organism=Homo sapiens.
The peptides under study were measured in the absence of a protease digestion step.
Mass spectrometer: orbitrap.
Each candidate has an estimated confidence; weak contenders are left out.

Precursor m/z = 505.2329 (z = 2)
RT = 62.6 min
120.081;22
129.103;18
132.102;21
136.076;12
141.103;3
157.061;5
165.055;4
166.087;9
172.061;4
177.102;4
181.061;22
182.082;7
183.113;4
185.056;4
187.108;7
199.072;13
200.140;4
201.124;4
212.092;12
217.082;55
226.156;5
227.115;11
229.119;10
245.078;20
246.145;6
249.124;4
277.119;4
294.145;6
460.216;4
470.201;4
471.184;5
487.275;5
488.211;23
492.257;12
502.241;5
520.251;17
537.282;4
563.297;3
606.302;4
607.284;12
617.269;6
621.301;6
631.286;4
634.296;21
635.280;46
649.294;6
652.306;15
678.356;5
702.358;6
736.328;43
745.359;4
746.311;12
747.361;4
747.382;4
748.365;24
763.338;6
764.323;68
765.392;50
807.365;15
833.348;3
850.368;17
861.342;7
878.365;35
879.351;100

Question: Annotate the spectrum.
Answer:
* 120.081 = immonium F
* 132.102 = y1
* 217.082 = a2
* 229.119 = y2-NH3
* 245.078 = b2
* 246.145 = y2
* 249.124 = FE-CO internal
* 277.119 = FE internal
* 460.216 = a4
* 470.201 = b4-H2O
* 471.184 = b4-NH3
* 488.211 = b4
* 520.251 = ESRF internal
* 607.284 = a5
* 617.269 = b5-H2O
* 635.280 = b5
* 678.356 = y5
* 736.328 = a6
* 746.311 = b6-H2O
* 747.382 = y6-H2O
* 748.365 = y6-NH3
* 764.323 = b6
* 765.392 = y6
* 850.368 = a7
* 861.342 = b7-NH3
* 878.365 = b7

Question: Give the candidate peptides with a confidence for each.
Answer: DESRFENL (confidence 99%)